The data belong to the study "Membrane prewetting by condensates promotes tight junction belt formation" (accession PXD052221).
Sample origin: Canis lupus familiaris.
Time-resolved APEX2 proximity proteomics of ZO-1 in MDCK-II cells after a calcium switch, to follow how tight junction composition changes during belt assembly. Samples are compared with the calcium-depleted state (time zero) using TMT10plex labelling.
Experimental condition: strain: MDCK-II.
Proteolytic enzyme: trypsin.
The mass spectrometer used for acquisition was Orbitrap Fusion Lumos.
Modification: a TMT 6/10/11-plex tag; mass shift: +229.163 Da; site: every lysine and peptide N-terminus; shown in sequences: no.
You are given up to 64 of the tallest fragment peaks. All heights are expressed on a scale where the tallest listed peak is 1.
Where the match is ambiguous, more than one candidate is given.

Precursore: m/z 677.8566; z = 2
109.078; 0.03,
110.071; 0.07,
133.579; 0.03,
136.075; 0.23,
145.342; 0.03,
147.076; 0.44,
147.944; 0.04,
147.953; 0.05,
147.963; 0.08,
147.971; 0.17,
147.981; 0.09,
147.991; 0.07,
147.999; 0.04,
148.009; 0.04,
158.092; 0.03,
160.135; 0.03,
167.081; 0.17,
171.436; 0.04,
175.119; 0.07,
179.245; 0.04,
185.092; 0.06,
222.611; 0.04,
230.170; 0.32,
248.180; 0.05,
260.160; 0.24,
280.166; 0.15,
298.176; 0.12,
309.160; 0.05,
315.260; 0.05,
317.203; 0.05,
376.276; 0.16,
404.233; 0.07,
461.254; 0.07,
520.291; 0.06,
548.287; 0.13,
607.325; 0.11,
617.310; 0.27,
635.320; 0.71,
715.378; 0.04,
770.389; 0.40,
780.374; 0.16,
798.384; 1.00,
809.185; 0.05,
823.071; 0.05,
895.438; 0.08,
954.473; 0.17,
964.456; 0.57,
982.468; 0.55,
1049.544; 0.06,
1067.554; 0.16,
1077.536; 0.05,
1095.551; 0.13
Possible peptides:
* SSGSSYPSLLQ | 0.99
Modifications: only the fixed ones; Formula: C56[13C]4H96N13[15N]O21; Matched intensity: 81%; From protein: Trypsin (P00761); Precursor neutral mass: 1353.699 Da; Specificity: one end was not made by the enzyme; Order not shown by the fragments: none
Interpreted peaks: 798.384 b6+ | 635.320 b5+ | 964.456 b8-H2O+ | 982.468 b8+ | 147.076 y1+ | 770.389 a6+ | 230.170 intact tag | 617.310 b5-H2O+ | 260.160 y2+ | 136.075 imm(Y) | 954.473 a8+ | 167.081 int(PS-H2O) | 780.374 b6-H2O+ | 1067.554 a9+ | 280.166 int(PSL-H2O) | 548.287 b4+ | 1095.551 b9+ | 298.176 int(PSL) | 607.325 a5+ | 895.438 b7+ | 461.254 b3+ | 404.233 b2+ | 185.092 int(PS) | 520.291 a4+ | 317.203 b1+ | 1077.536 b9-H2O+